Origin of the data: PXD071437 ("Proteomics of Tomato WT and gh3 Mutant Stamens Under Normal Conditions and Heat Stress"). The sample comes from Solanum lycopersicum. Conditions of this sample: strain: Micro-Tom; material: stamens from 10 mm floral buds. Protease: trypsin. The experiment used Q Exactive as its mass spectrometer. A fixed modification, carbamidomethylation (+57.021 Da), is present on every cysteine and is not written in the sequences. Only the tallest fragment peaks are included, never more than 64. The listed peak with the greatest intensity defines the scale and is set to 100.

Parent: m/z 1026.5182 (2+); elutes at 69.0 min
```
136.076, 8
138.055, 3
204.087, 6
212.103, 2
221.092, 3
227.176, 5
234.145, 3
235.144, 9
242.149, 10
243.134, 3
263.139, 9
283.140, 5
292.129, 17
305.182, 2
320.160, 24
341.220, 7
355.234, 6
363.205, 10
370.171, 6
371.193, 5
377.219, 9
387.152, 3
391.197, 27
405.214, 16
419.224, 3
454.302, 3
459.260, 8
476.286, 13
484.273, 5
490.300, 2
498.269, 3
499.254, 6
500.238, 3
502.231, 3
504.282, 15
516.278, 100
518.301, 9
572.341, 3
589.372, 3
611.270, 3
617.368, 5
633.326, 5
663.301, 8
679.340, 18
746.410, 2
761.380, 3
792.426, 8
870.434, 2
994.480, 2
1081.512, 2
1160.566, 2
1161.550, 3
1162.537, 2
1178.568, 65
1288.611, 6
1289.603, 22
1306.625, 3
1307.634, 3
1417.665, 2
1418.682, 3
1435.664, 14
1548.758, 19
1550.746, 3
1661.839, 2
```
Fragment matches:
ion	m/z
y5	516.278
y11	1178.568
b4	391.197
b3	320.160
y12-NH3	1289.603
y14	1548.758
y6	679.340
int YGA	292.129
int YGAI	405.214
b5	504.282
y13	1435.664
a5	476.286
int GAI	242.149
a4	363.205
b2	263.139
a2	235.144
int PSSDLY	663.301
immonium Y	136.076
y7	792.426
y5-NH3	499.254
int GAIL	355.234
y12-H2O	1288.611
int PNAS	370.171
int LEQ	371.193
b6	617.368
int PNA	283.140
int IL	227.176
int ILEQ	484.273
y12 isotope	1307.634
int PSSDL	500.238
y2	234.145
int PSSD	387.152
int YG	221.092
a6	589.372
y12	1306.625
y11-NH3	1161.550
y5-H2O	498.269
int LE	243.134
y4	419.224
b7	746.410
y3	305.182
int PN	212.103
y11-H2O	1160.566
y15	1661.839
y13-H2O	1417.665
y9	994.480
y10	1081.512
Best match: VYGAILEQPSSDLYPNASK (confidence 99%)
Mods: none
Chemical formula: C92H142N22O31
Theoretical neutral mass: 2051.0211 Da
Mass error: +0.3 ppm
Share of listed intensity explained: 87%
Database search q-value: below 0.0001
Protein match: Translation elongation factor EF1B beta/delta subunit guanine nucleotide exchange domain-containing protein (A0A3Q7JQE3)
Position in protein: 39-57
Taxon: Solanum lycopersicum
Precursor neutral mass: 2051.022 Da